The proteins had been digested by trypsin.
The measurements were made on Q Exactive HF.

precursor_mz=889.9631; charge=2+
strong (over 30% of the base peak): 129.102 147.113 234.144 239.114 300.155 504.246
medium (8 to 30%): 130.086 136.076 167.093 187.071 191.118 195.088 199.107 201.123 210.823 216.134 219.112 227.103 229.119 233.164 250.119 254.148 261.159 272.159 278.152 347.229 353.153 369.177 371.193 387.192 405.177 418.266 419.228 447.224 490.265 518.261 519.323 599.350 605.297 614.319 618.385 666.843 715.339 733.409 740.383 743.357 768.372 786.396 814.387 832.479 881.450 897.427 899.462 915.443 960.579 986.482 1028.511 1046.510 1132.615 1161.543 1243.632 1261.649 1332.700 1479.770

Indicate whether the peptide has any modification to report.
No.

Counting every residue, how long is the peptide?
Number of residues: 17.

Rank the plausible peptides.
ADIFAEGDKVDVTAISK [secure]

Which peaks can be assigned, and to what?
147.113: y1
234.144: y2
347.229: y3
418.266: y4
618.385: y6
733.409: y7
832.479: y8
960.579: y9
1132.615: y11
1332.700: y13
1479.770: y14
740.383: y14^2
187.071: b2
300.155: b3
447.224: b4
518.261: b5
1046.510: b10
1161.543: b11
129.102: y1-H2O
130.086: y1-NH3
216.134: y2-H2O
1028.511: b10-H2O
272.159: a3
419.228: a4
490.265: a5
881.450: prec-NH3^2
191.118: internal FA-CO
201.123: internal VT
219.112: internal FA
229.119: internal DI
233.164: internal IF-CO
261.159: internal IF
405.177: internal FAEG

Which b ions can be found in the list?
b2, b3, b4, b5, b10 and b11.

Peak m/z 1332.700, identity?
m/z 1332.700 is due to y13, that is, the last 13 residues (AEGDKVDVTAISK), charge 1+.

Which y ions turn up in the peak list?
y1, y2, y3, y4, y6, y7, y8, y9, y11, y13 and y14.

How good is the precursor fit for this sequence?
Since the calculated m/z is 889.9622, the error works out to +1.0 ppm.